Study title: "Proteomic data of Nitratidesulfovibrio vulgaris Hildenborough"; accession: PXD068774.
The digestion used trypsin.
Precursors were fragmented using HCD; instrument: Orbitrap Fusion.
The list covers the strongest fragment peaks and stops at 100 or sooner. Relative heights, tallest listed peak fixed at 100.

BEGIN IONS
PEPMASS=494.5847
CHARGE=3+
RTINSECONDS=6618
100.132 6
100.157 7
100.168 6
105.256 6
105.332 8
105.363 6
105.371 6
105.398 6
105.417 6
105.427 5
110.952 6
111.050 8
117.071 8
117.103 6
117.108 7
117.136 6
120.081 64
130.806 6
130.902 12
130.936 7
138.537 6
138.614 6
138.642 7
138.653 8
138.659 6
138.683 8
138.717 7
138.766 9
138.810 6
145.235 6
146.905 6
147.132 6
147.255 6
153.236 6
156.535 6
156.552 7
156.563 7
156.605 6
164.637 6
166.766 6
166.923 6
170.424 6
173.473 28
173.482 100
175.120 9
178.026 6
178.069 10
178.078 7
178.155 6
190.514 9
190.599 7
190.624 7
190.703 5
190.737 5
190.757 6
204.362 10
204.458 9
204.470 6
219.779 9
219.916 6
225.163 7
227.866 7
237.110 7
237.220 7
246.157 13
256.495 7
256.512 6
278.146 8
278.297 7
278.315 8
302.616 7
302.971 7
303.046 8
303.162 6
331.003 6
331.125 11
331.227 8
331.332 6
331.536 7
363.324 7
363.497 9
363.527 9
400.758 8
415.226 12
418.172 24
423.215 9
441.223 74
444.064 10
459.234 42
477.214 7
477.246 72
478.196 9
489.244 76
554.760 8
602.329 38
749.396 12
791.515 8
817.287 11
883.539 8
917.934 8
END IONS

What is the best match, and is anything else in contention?
TNDFIAAFLNEAR [0.99]

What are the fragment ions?
120.08 = Imm-F | 175.12 = y1 | 246.16 = y2 | 331.13 = b3 | 478.20 = b4 | 489.24 = y4 | 602.33 = y5 | 749.40 = y6

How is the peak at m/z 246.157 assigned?
m/z 246.157 represents y2, namely the last 2 residues (AR), charge 1+.

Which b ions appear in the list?
b3 and b4.